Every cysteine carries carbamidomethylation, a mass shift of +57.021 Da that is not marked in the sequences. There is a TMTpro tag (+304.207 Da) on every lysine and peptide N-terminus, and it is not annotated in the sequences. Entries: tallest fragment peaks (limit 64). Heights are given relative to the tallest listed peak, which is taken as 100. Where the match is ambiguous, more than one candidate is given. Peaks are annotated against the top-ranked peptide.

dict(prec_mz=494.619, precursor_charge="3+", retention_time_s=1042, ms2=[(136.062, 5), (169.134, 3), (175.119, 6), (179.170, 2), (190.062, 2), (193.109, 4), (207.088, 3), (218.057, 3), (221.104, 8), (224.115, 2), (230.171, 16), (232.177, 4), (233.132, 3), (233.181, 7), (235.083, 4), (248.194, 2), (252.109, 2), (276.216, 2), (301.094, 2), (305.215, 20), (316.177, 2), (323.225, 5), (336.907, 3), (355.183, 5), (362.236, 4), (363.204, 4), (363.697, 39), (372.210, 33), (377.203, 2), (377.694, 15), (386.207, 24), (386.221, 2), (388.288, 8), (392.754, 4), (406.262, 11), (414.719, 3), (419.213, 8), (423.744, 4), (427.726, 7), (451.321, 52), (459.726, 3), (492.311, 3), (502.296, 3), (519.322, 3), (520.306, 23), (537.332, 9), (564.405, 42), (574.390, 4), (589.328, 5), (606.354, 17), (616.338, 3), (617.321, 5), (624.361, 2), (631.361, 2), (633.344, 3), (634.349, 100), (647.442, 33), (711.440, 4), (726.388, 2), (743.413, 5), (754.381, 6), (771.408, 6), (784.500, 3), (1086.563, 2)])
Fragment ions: 451.32 (y1 +K), 564.41 (y2 +L), 711.44 (y3 +M[+15.9949]), 406.26 (b1 +T), 520.31 (b2 +N), 634.35 (b3 +N), 771.41 (b4 +H), 386.21 (b4++), 459.73 (b5++ +M[+15.9949]), 647.44 (y3-CH4SO), 784.50 (y4-CH4SO), 502.30 (b2-H2O), 616.34 (b3-H2O), 617.32 (b3-NH3), 754.38 (b4-NH3), 377.20 (b4-H2O++), 377.69 (b4-NH3++), 492.31 (a2), 606.35 (a3), 743.41 (a4), 224.12 (int(NH-CO)), 252.11 (int(NH)), 305.22 (tag ion)
Matches: {"TNNHM[+15.9949]LK": "99%"}
Modified residues: oxidation on M5 | Molecular formula: C51[13C]14H110N14[15N]4O18S | Matched intensity: 61% | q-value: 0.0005 | Observed mass: 1480.835 Da | Order not fixed by the main ion series: none

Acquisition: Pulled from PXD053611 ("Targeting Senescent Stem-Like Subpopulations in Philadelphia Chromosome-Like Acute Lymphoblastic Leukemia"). The sample originates from Mus musculus. The sample: run type: fraction series; material: leukemia cells from xenograft; health: CRLF2-rearranged Ph-like B-cell acute lymphoblastic leukemia; treatment: ruxolitinib in vivo; extract: TiO2 phosphopeptide enrichment; mixed channels: ruxolitinib 0, 3, 7, 28, 56 days in two xenograft models; fraction: 4. The digestion used trypsin. Data were collected with HCD fragmentation on Q Exactive HF.